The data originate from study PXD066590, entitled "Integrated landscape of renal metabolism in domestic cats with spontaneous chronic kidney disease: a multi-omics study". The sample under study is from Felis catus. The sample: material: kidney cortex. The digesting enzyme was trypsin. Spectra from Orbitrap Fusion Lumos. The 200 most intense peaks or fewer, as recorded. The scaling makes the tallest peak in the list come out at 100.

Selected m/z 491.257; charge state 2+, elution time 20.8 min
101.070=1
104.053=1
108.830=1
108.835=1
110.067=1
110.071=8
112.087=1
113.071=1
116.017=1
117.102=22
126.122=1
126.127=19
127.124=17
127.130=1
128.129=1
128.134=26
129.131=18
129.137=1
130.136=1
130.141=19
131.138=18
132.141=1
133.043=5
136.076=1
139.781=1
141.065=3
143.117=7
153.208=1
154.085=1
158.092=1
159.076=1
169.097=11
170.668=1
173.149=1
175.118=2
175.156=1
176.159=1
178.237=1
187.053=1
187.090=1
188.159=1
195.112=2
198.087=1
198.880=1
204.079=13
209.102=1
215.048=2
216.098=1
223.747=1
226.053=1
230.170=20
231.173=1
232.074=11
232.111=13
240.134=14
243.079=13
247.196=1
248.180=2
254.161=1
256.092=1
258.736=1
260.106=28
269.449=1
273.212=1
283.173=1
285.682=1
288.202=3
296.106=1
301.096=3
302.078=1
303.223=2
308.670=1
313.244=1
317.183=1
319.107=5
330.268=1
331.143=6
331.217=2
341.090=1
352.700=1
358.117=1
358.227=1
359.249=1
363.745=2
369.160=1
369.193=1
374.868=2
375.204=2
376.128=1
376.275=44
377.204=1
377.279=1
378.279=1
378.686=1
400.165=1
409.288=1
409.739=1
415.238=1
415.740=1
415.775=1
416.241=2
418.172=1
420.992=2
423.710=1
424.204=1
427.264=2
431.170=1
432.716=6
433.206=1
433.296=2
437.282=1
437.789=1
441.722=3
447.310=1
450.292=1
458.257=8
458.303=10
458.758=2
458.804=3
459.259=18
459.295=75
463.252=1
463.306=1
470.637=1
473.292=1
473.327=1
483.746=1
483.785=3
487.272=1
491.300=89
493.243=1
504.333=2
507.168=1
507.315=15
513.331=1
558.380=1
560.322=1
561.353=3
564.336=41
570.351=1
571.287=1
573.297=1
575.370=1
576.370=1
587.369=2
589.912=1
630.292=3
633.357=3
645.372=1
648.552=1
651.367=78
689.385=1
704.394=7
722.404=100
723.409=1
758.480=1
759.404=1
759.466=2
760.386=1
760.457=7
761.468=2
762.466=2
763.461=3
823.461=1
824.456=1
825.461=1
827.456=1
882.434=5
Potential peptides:
#1 VC[Carbamidomethyl]ASGMK[TMT6plex] - near certain
Modified residues: carbamidomethylation on C2 and a TMT 6/10/11-plex tag on K7 | Elemental formula: C37[13C]4H73N10[15N]O12S2 | Bonds covered: 6 of 6 | Source protein: Acetyl-CoA acetyltransferase, mitochondrial (ACAT1, A0ABI7XE45) | Neutral mass: 980.499 Da
Marked peaks:
104.053	immonium M
126.122	tag reporter
126.127	tag reporter
127.124	tag reporter
127.130	tag reporter
128.129	tag reporter
128.134	tag reporter
129.131	tag reporter
129.137	tag reporter
130.136	tag reporter
130.141	tag reporter
131.138	tag reporter
132.141	tag reporter M+1
133.043	immonium C(cam)
141.065	int. AS-H2O
159.076	int. AS
198.087	int. ASG-H2O
204.079	int. C[Carbamidomethyl]A-CO
216.098	int. ASG
230.170	cleaved tag
231.173	cleaved tag M+1
232.074	int. C[Carbamidomethyl]A
232.111	a2
260.106	b2
301.096	int. C[Carbamidomethyl]AS-H2O
317.183	y4-H2O++
319.107	int. C[Carbamidomethyl]AS
331.143	b3
352.700	y5-H2O++
359.249	y1-NH3
376.128	int. C[Carbamidomethyl]ASG
376.275	y1
377.279	y1 M+1
378.279	y1 M+2
400.165	b4-H2O
418.172	b4
432.716	y6-H2O++
433.206	y6-NH3++
441.722	y6++
507.315	y2
564.336	y3
633.357	y4-H2O
651.367	y4
704.394	y5-H2O
722.404	y5
723.409	y5 M+1
882.434	y6